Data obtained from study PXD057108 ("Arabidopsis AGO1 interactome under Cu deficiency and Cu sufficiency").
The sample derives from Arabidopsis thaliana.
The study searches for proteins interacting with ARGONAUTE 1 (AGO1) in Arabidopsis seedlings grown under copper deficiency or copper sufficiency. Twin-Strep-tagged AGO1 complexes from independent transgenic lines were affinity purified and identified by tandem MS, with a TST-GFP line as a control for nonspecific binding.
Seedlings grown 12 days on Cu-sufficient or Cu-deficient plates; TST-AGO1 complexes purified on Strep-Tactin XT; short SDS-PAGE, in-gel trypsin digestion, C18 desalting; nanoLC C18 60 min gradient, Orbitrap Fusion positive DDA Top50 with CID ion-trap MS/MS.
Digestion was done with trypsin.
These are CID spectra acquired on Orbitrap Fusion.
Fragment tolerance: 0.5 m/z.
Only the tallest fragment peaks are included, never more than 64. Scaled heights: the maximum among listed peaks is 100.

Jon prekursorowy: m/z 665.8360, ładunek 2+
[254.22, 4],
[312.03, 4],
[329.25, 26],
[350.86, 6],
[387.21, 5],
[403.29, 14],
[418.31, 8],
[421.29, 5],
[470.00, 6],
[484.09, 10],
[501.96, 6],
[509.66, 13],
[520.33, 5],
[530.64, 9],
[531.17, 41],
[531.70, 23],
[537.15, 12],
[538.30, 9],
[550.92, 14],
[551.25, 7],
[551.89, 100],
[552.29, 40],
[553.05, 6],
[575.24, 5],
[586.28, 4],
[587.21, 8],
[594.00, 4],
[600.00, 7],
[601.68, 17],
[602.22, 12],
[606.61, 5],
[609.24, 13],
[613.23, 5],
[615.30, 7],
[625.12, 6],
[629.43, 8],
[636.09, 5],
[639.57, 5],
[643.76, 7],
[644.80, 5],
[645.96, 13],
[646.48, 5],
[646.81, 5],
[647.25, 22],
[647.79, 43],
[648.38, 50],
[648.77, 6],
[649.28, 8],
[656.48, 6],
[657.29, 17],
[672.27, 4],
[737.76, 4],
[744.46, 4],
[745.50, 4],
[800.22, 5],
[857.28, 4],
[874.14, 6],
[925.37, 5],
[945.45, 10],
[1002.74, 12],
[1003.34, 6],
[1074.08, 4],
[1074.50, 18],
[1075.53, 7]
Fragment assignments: 329.25 (y3 +GPR); 531.17 (y5 +SD); 745.50 (y7 +VD); 945.45 (y9 +AE); 1074.50 (y10 +E); 601.68 (y11²⁺ +K); 586.28 (b5); 1002.74 (b9); 254.22 (y2-H2O); 1075.53 (y10 M+1)
Proposed sequence: KKEAEVDSDGPR, 99%
Mods: none
Calculated monoisotopic mass: 1329.6525 Da
Matched intensity: 19%
Cleavages seen: 6 of 11
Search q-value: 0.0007
Neutral mass: 1329.657 Da
Residues whose order the peaks leave open: A4-E5, V6-D7, S8-D9, G10-R12